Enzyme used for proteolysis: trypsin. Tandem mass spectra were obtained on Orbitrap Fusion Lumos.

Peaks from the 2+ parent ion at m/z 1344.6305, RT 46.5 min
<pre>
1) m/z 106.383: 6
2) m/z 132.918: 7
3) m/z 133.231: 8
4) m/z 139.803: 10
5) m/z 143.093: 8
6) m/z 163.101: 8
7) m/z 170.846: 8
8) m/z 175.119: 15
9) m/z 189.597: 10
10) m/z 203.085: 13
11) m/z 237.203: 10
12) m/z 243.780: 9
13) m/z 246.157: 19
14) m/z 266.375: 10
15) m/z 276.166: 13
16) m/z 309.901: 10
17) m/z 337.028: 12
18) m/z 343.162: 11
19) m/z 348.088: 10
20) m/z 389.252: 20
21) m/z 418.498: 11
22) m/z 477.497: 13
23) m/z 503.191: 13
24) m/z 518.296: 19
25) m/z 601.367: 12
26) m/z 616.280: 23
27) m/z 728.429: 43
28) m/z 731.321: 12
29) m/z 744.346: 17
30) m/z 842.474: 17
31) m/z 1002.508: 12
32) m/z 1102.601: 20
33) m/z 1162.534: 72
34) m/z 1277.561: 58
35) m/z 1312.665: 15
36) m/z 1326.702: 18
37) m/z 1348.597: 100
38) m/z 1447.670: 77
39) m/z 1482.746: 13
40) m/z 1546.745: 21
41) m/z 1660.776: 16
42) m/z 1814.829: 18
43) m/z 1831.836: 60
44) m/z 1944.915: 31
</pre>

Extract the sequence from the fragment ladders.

Precursor m/z 1344.6305, charge 2+, neutral mass 2687.246 Da.

y-ion series, C-terminus onward, starting at 19.018 (water plus a proton):
y1 175.119: +156.101 = R
y2 276.166: +101.047 = T
y3 389.252: +113.086 = L/I
y4 518.296: +129.044 = E
y6 728.429: +210.133 = a gap that fits L/I + P (order open)
y7 842.474: +114.045 = N
y8 1002.508: +160.034 = C(+57.02)
y9 1162.534: +160.026 = C(+57.02)
y10 1277.561: +115.027 = D
y11 1348.597: +71.036 = A
y12 1447.670: +99.073 = V
y13 1546.745: +99.075 = V
y14 1660.776: +114.031 = N
y16 1831.836: +171.060 = a gap that fits G + N (order open)
y17 1944.915: +113.079 = L/I
Beyond the last y ion, up to the whole peptide (MH+): 743.34 = a stretch that the mass alone does not identify

b series, read from the N-terminus, starting from a proton (1.007):
b2 203.085: +202.078 = a gap that fits A + M, or D + S, or T + T (order open)
b? 503.191: +300.106 = a gap that fits H + Y, or N + W (order open)
b? 616.280: +113.089 = L/I
b? 744.346: +128.066 = Q

From these steps alone: <gap 202.078><gap 300.106>LQL<gap 171.060>NVVADC[Carbamidomethyl]C[Carbamidomethyl]N<gap 210.133>ELTR. I and L are not distinguished.

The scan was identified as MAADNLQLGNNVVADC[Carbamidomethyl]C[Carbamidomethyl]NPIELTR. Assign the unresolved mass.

202.078 Da is MA, whose residues add up to 202.078.
300.106 Da is ADN, whose residues add up to 300.107.
171.060 Da is GN, whose residues add up to 171.064.
210.133 Da is PI, whose residues add up to 210.137.
The peptide's calculated mass is 2687.247 Da.

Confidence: very high
What each peak is:
y1+ 175.12
b2+ 203.09
y2+ 276.17
DNL internal 343.16
y3+ 389.25
b5+ 503.19
y4+ 518.30
b6+ 616.28
y6+ 728.43
b7+ 744.35
y7+ 842.47
y8+ 1002.51
y9+ 1162.53
y10+ 1277.56
y11+ 1348.60
y12+ 1447.67
y13+ 1546.75
y14+ 1660.78
y16-NH3+ 1814.83
y16+ 1831.84
y17+ 1944.92